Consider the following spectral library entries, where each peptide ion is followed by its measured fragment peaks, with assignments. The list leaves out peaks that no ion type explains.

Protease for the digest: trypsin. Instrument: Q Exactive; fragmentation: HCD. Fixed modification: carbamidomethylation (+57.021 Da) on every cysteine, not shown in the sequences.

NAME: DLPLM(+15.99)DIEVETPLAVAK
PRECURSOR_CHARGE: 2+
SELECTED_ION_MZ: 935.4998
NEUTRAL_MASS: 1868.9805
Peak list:
[129.102, 545] "y1-H2O"
[130.086, 99] "y1-NH3"
[147.113, 391] "y1"
[200.139, 115] "y2-H2O"
[201.123, 465] "a2"
[218.150, 586] "y2"
[229.119, 395] "b2"
[282.182, 160] "int PLA"
[326.171, 208] "b3"
[358.179, 969] "int PLM(+15.99)"
[376.153, 404] "int LM(+15.99)D"
[381.250, 110] "int PLAV"
[388.255, 469] "y4"
[505.197, 110] "int M(+15.99)DIE"
[558.297, 135] "a5"
[586.291, 370] "b5"
[598.392, 746] "y6"
[699.441, 171] "y7"
[715.334, 173] "int PLM(+15.99)DIE"
[789.449, 124] "y15-CH4SO²⁺"
[814.407, 178] "b7"
[821.444, 538] "y15²⁺"
[821.944, 845] "y15²⁺ M+1"
[828.483, 669] "y8"
[927.552, 623] "y9"
[1038.588, 139] "y10-H2O"
[1056.595, 999] "y10"
[1284.709, 204] "y12"
ID confidence: 99%

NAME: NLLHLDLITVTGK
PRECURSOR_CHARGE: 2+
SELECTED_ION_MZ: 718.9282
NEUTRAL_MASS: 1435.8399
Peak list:
[110.071, 999] "imm. H"
[129.102, 884] "y1-H2O"
[130.086, 366] "y1-NH3"
[147.113, 591] "y1"
[173.128, 136] "int TV-CO"
[183.113, 254] "int TV-H2O"
[186.123, 199] "y2-H2O"
[197.128, 122] "int IT-H2O"
[200.139, 900] "a2"
[201.123, 220] "int TV"
[204.134, 543] "y2"
[215.139, 148] "int IT"
[223.155, 182] "int LH-CO"
[228.134, 942] "b2"
[229.118, 192] "int LD"
[251.150, 364] "int LH"
[305.181, 647] "y3"
[341.218, 233] "b3"
[404.250, 136] "y4"
[478.276, 248] "b4"
[479.258, 146] "int LHLD"
[505.297, 219] "y5"
[548.821, 419] "y10²⁺"
[605.365, 119] "y11²⁺"
[706.386, 151] "b6"
[819.471, 226] "b7"
[846.492, 257] "y8"
[932.557, 147] "b8"
[959.576, 360] "y9"
[1015.593, 142] "b9-H2O"
[1096.634, 324] "y10"
ID confidence: 99%

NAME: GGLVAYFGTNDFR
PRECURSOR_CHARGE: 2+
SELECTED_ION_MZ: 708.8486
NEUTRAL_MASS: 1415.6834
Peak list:
[112.087, 33] "imm. R-NH3"
[120.081, 252] "imm. F"
[136.075, 365] "imm. Y"
[143.118, 95] "int GL-CO"
[158.092, 56] "y1-NH3"
[171.113, 105] "int GL"
[175.119, 284] "y1"
[185.165, 228] "int LV-CO"
[200.139, 129] "a3"
[207.113, 64] "int AY-CO"
[213.159, 117] "int LV"
[228.134, 999] "b3"
[235.107, 48] "int AY"
[283.143, 75] "int YF-CO"
[299.207, 229] "a4"
[305.160, 69] "y2-NH3"
[311.139, 38] "int YF"
[322.187, 935] "y2"
[327.202, 148] "b4"
[334.175, 35] "int VAY"
[370.244, 157] "a5"
[398.239, 105] "b5"
[437.214, 36] "y3"
[534.231, 34] "y4-NH3"
[551.256, 39] "y4"
[652.303, 73] "y5"
[839.367, 45] "y7-NH3"
[856.393, 680] "y7"
[1002.433, 41] "y8-NH3"
[1019.456, 633] "y8"
[1090.494, 822] "y9"
[1189.561, 86] "y10"
ID confidence: 99%

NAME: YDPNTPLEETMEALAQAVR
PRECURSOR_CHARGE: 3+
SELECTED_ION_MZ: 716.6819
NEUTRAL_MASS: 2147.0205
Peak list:
[157.133, 77] "int AL-CO"
[175.119, 348] "y1"
[183.149, 126] "int PL-CO"
[185.128, 90] "int AL"
[200.103, 84] "int AQ"
[211.144, 107] "int PL"
[212.103, 209] "int PN"
[213.087, 93] "int DP"
[233.093, 108] "int TM"
[251.102, 84] "a2"
[261.090, 126] "b2-H2O"
[271.140, 61] "int AQA"
[274.186, 150] "y2"
[279.097, 110] "b2"
[295.140, 134] "int PNT-H2O"
[313.150, 251] "int PNT"
[332.127, 65] "int MEA"
[340.186, 121] "int PLE"
[345.224, 204] "y3"
[469.229, 82] "int PLEE"
[473.283, 399] "y4"
[523.287, 64] "int PNTPL"
[544.319, 999] "y5"
[570.278, 102] "int PLEET"
[591.241, 192] "b5"
[652.330, 67] "int PNTPLE"
[657.403, 533] "y6"
[728.441, 500] "y7"
[857.482, 485] "y8"
[988.525, 140] "y9"
[1089.571, 87] "y10"
[1218.613, 60] "y11"
ID confidence: 99%

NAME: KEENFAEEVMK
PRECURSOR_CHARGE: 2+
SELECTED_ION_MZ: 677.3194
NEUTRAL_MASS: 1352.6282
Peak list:
[101.108, 57] "a1"
[102.055, 76] "imm. E"
[104.053, 101] "imm. M"
[120.081, 38] "imm. F"
[129.102, 999] "y1-H2O"
[130.086, 164] "y1-NH3"
[147.113, 274] "y1"
[201.087, 24] "int AE"
[240.134, 104] "b2-H2O"
[241.118, 26] "b2-NH3"
[258.145, 51] "b2"
[259.092, 28] "int EE"
[260.142, 27] "y2-H2O"
[261.124, 23] "y2-NH3"
[278.153, 193] "y2"
[330.131, 28] "int AEE"
[369.176, 22] "b3-H2O"
[377.221, 51] "y3"
[387.187, 33] "b3"
[484.203, 25] "b4-NH3"
[506.263, 50] "y4"
[635.306, 34] "y5"
[648.297, 26] "b5"
[668.807, 64] "p-NH3²⁺"
[706.339, 62] "y6"
[719.331, 22] "b6"
[848.378, 43] "b7"
[853.410, 41] "y7"
[960.392, 25] "b8-NH3"
[967.454, 42] "y8"
[977.421, 76] "b8"
[1076.489, 46] "b9"
[1096.500, 78] "y9"
[1207.522, 19] "b10"
[1225.539, 78] "y10"
ID confidence: 99%

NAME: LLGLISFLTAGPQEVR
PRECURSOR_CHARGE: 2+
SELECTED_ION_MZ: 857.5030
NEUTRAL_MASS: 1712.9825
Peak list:
[120.081, 66] "imm. F"
[143.118, 51] "int LG-CO"
[171.113, 54] "int LG"
[175.119, 117] "y1"
[199.180, 300] "a2"
[201.123, 40] "int IS"
[207.112, 20] "int SF-CO"
[226.118, 30] "int PQ"
[227.175, 316] "b2"
[235.107, 27] "int SF"
[256.202, 29] "a3"
[274.187, 149] "y2"
[284.196, 937] "b3"
[314.207, 18] "int LIS"
[330.181, 62] "int ISF-H2O"
[348.191, 45] "int ISF"
[355.161, 21] "int PQE"
[369.285, 389] "a4"
[371.228, 51] "int GLIS"
[397.280, 317] "b4"
[403.229, 23] "y3"
[412.182, 19] "int GPQE"
[461.276, 27] "int LISF"
[482.369, 66] "a5"
[510.364, 37] "b5"
[611.314, 28] "y5-NH3"
[628.340, 147] "y5"
[668.335, 56] "y6-NH3"
[685.362, 443] "y6"
[726.453, 24] "b7-H2O"
[744.464, 39] "b7"
[756.399, 292] "y7"
[952.523, 18] "y9-H2O"
[970.530, 400] "y9"
[1117.599, 322] "y10"
[1186.620, 48] "y11-H2O"
[1204.631, 999] "y11"
[1317.715, 415] "y12"
[1487.821, 132] "y14"
ID confidence: 99%